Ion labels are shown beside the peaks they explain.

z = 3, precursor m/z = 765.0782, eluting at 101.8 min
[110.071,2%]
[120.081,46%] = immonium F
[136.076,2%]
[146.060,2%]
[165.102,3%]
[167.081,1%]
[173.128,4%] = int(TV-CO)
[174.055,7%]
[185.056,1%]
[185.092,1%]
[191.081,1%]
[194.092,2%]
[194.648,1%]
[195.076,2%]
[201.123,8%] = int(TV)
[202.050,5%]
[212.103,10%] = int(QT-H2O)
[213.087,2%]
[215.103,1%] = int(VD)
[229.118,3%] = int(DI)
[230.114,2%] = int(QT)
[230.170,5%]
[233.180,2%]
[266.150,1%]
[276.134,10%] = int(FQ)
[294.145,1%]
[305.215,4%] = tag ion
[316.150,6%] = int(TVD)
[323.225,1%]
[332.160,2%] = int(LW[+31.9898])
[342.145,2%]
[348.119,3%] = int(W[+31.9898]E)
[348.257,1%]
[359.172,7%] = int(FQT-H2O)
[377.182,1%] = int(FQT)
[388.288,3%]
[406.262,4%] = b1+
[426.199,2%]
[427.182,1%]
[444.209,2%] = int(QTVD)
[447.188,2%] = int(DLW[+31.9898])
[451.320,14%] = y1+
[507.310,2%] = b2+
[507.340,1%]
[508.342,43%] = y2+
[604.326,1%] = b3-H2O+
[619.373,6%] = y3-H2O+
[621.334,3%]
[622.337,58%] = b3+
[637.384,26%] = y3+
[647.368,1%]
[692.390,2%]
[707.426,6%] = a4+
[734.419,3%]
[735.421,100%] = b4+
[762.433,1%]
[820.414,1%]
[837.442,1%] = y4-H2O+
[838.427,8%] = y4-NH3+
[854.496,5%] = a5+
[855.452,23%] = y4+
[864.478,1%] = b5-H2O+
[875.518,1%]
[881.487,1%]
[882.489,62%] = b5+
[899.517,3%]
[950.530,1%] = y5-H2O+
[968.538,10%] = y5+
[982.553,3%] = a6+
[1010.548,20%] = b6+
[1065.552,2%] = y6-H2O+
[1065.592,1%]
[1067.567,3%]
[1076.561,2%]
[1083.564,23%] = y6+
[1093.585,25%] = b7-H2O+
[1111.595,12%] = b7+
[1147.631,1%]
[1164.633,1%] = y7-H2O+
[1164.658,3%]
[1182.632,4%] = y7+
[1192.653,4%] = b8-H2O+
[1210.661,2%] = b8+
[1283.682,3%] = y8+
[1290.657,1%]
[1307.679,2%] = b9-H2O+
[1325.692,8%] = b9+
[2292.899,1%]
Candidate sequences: {"[+304.2071]-TTDIFQTVDLW[+31.9898]EGK[+304.2071]": "90%"}
Modified residues: a TMTpro tag on the N-terminus, dioxidation on W11 and a TMTpro tag on K14
Elemental formula: C91[13C]14H163N19[15N]4O33
Theoretical neutral mass: 2292.2135 Da
Share of listed intensity explained: 88%
Neutral mass: 2292.213 Da
Order taken from the database: none

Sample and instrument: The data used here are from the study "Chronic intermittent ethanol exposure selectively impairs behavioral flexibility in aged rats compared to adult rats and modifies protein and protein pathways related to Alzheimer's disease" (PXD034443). Sample organism: Rattus norvegicus. Sample details: material: hippocampus; time: young adult (8 weeks old at start); tmt mix: ethanol gavage and water gavage rats; fraction: 5. Protein cleavage by trypsin. Recorded on Q Exactive HF.